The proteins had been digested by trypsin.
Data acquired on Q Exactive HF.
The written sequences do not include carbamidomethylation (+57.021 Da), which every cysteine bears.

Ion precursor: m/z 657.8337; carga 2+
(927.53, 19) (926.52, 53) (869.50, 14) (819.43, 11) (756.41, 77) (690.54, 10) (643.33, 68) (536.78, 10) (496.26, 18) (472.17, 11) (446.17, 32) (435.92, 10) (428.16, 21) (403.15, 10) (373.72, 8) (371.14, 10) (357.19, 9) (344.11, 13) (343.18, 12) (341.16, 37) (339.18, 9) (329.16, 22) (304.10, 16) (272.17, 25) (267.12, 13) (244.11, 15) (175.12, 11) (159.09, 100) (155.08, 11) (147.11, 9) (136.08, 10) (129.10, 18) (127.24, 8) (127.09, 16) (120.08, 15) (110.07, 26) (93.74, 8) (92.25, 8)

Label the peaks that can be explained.
110.07: Imm-H, 120.08: Imm-F, 159.09: Imm-W, 175.12: y1, 244.11: internal WG, 272.17: y2, 357.19: internal WGI, 371.14: b3-H2O, 428.16: b4-H2O, 446.17: b4, 496.26: y4, 643.33: y5, 756.41: y6, 869.50: y7, 926.52: y8

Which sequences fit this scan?
DSWGILFSHPR (confident)

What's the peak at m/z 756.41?
m/z 756.41 is labelled y6, which refers to the last 6 residues (LFSHPR), charge 1+.

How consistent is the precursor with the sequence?
Against the calculated m/z of 657.8331, the error is +0.9 ppm.